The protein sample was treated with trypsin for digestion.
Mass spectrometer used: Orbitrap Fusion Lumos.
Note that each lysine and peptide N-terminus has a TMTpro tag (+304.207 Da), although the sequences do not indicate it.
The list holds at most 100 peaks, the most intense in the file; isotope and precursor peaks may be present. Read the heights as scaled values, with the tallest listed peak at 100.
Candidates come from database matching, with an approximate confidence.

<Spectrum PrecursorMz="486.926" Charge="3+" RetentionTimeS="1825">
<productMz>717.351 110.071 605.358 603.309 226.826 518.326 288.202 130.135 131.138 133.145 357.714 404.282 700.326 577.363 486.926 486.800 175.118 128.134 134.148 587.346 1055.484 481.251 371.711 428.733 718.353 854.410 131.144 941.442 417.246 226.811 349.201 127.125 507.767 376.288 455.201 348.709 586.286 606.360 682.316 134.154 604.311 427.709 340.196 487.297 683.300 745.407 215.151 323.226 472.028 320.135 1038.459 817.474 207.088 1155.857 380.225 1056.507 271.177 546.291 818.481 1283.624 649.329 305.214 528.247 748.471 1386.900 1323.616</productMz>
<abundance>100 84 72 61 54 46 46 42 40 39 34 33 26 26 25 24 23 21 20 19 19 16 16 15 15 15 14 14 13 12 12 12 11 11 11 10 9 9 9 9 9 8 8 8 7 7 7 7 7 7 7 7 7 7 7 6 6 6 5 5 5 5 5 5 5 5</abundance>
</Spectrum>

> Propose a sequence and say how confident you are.
1. VNSHNGEELR (0.99)

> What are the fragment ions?
Imm-H = 110.07, reporter = 127.13, reporter = 128.13, reporter = 130.14, reporter = 131.14, reporter = 131.14, reporter = 133.15, reporter = 134.15, reporter = 134.15, y1 = 175.12, y2-NH3 = 271.18, y2 = 288.20, intact tag = 305.21, b4++ = 371.71, a1 = 376.29, b1 = 404.28, y3 = 417.25, y7++ = 427.71, b5++ = 428.73, prec-NH3+++ = 481.25, prec+++ = 486.93, b2 = 518.33, y9++ = 528.25, y4 = 546.29, a3 = 577.36, b8++ = 586.29, b3-H2O = 587.35, y5 = 603.31, y5 13C = 604.31, b3 = 605.36, b3 13C = 606.36, y6-NH3 = 700.33, y6 = 717.35, y6 13C = 718.35, y7 = 854.41, y8 = 941.44, y9-NH3 = 1038.46, y9 = 1055.48